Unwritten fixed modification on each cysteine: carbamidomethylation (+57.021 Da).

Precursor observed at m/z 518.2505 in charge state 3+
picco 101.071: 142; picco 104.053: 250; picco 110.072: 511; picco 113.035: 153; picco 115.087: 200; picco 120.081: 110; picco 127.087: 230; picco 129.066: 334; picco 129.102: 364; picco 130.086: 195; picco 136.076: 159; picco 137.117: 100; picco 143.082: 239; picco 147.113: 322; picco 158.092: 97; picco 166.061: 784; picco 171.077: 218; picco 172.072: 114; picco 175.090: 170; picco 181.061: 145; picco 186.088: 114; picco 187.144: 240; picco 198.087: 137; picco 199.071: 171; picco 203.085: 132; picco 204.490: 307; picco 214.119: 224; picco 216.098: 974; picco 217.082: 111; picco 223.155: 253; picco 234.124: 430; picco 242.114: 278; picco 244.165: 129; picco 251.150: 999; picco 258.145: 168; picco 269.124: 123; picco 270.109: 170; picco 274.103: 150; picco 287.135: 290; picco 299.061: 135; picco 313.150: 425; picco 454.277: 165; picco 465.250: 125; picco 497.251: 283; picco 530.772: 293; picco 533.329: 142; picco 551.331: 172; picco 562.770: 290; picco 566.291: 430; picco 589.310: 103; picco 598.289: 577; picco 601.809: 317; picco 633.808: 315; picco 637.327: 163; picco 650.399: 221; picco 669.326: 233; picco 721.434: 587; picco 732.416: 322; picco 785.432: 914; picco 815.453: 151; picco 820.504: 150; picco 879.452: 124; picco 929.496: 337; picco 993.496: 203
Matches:
1) TNAAAMNM[Oxidation]GRPFQK - confident
Chemical formula: C64H105N21O20S2 | Calculated mass: 1551.7286 Da | Error: +0.7 ppm | Bond coverage: 8 of 13 | Protein match: La-related protein 4 (LARP4, Q71RC2) | Position in protein: 359-372 | Organism: Homo sapiens | Neutral mass: 1551.730 Da | Order not shown by the fragments: T1-N2, G9-Q13
Explained peaks:
imm. Q 101.071
imm. M 104.053
imm. F 120.081
y1-H2O 129.102
y1-NH3 130.086
y1 147.113
b2-H2O 198.087
b2-NH3 199.071
AAA internal 214.119
b2 216.098
y2-NH3 258.145
b3-H2O 269.124
b3-NH3 270.109
b3 287.135
y8-CH4SO^2 465.250
y8^2 497.251
y9-CH4SO^2 530.772
y9^2 562.770
y10-CH4SO^2 566.291
y10^2 598.289
y11-CH4SO^2 601.809
y11^2 633.808
y12-CH4SO^2 637.327
y12^2 669.326
y6 732.416
y7-CH4SO 815.453
y7 879.452
y8-CH4SO 929.496
y8 993.496

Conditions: Material from Homo sapiens was analysed. The sample: strain: HEK293; material: cells; method: SILAC labelling; fraction: 04. The proteins were cleaved with trypsin. Precursor fragmentation: HCD.